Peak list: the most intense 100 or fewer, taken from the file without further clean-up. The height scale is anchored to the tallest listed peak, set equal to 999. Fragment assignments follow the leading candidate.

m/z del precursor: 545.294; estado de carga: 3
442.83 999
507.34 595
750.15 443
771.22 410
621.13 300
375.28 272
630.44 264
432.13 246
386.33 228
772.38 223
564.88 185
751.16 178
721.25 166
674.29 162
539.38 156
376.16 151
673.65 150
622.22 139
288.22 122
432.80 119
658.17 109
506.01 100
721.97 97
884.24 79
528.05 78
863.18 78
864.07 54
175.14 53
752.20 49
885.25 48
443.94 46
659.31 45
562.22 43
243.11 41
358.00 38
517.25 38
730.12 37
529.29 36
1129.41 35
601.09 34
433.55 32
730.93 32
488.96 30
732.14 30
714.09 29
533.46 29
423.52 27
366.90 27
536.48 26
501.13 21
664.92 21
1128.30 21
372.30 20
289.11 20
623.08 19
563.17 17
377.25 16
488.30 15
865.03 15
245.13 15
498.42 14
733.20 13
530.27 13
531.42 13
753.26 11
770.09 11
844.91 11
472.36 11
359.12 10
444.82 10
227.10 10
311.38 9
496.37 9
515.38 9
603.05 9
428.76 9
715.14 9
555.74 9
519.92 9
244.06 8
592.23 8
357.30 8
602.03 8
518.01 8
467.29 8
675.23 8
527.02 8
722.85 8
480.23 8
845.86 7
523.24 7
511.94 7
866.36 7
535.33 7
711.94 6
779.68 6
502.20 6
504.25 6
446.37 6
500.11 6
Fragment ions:
| m/z | ion |
|---|---|
| 175.14 | y1 +R |
| 288.22 | y2 +I |
| 506.01 | y4 +MS |
| 621.13 | y5 +D |
| 750.15 | y6 +E |
| 863.18 | y7 +L |
| 432.13 | y7(2+) |
| 517.25 | y9(2+) +GL |
| 601.09 | b3 +[TMT6plex]-ELE |
| 658.17 | b4 +G |
| 771.22 | b5 +L |
| 386.33 | b5(2+) |
| 884.24 | b6 +L |
| 442.83 | b6(2+) |
| 507.34 | b7(2+) +E |
| 1128.30 | b8 +D |
| 564.88 | b8(2+) |
| 630.44 | b9(2+) +M |
| 674.29 | b10(2+) +S |
| 730.12 | b11(2+) +I |
| 358.00 | y3-NH3 |
| 721.25 | b11-H2O(2+) |
| 375.28 | y3 or y6(2+) |
| 539.38 | precursor-H2O(3+) |
| 602.03 | b3 13C |
| 622.22 | y5 13C |
| 659.31 | b4 13C |
| 751.16 | y6 13C |
| 772.38 | b5 13C |
| 864.07 | y7 13C |
| 885.25 | b6 13C |
Interpretation: [TMT6plex]-ELEGLLEDMSIR
Est. probability: 99%
Alternative assignments: none in contention
PTMs: a TMT 6/10/11-plex tag on the N-terminus
Theoretical neutral mass: 1632.8596 Da
Matched intensity: 78%
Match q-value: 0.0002
Taxon: Mus musculus
Neutral mass: 1632.860 Da
Order not shown by the fragments: E1-E3

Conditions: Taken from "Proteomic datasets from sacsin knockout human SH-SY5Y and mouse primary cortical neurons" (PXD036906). The sample analysed here came from Mus musculus. The proteins underwent trypsin digestion. The fragments were produced by CID. Low-resolution MS/MS; allow 0.5 m/z on fragment masses.